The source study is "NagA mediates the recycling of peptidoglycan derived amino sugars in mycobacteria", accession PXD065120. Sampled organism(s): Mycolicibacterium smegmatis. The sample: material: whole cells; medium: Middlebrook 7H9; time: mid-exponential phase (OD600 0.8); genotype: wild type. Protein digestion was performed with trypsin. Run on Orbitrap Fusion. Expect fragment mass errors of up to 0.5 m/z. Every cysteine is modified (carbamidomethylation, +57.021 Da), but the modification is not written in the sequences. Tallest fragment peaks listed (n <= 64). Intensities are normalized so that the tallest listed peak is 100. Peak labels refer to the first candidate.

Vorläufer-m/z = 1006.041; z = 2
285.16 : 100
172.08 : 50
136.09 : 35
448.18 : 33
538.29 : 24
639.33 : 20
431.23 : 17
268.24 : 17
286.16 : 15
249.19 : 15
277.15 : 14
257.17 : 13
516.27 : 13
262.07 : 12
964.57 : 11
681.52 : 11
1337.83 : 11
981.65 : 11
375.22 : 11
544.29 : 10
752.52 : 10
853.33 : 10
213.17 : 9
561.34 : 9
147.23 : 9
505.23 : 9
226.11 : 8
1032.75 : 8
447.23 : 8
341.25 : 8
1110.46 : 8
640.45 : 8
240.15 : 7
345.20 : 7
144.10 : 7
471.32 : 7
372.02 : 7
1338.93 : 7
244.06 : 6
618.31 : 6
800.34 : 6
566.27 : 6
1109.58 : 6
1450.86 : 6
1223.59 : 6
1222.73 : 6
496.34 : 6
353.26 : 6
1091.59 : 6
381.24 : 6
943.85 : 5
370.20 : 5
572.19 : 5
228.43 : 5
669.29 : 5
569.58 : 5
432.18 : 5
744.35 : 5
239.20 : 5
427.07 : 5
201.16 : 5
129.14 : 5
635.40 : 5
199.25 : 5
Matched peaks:
mz,ion
129.14,y1-H2O
136.09,Y immonium
144.10,a2
147.23,y1
172.08,b2
244.06,y2-H2O
257.17,a3
262.07,y2
268.24,b3-NH3
285.16,b3
375.22,y3
431.23,b4-NH3
432.18,b4-NH3+i
448.18,b4
538.29,y4
544.29,b5-NH3
561.34,b5
639.33,y5
640.45,y5+i
669.29,y11(2+)
752.52,y6
853.33,y7
964.57,y8-NH3
981.65,y8
1091.59,y9-H2O
1109.58,y9
1222.73,y10
1337.83,y11
1338.93,y11+i
1450.86,y12
Candidates:
1) NGIYIIDLQQTLTYIDK - 99%
Modifications: none
Bonds covered: 15 of 16
Source protein: Small ribosomal subunit protein uS2 (rpsB, A0QVB8)
Residues: 36-52
Species: Mycolicibacterium smegmatis
Residues whose order the peaks leave open: N1-G2